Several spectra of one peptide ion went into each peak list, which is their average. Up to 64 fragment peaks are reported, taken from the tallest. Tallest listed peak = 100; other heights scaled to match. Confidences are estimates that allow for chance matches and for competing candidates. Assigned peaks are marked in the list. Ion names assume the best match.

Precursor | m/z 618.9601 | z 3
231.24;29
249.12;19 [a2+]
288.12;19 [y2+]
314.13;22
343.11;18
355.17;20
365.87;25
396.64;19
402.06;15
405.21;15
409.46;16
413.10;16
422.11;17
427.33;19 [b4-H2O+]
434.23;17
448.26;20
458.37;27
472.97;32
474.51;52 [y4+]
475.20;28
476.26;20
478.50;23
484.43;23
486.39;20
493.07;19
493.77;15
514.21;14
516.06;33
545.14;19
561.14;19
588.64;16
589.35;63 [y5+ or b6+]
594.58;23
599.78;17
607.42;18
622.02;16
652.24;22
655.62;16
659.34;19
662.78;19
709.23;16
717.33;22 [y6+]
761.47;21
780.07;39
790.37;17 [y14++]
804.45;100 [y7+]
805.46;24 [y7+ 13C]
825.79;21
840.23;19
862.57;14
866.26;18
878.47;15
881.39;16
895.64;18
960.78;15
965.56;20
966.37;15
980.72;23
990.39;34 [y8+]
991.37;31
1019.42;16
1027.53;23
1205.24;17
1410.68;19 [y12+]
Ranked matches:
#1 EFPAGSYLWSQDGEIR [very strong]
Elemental formula: C84H119N21O27; Theoretical neutral mass: 1853.8584 Da; Matched intensity: 27%; Cleavages seen: 7 of 15; Protein: Asparagine synthetase B [glutamine-hydrolyzing] (asnB, P22106); Species: Escherichia coli; Residues the ladder does not order: E1-F2, P3-A4, G5-L8, Q11-D12, G13-E14, I15-R16

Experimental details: Organism(s): Escherichia coli. The experiment used HCD for fragmentation. Fragments were measured at unit resolution, so match them within 0.5 m/z.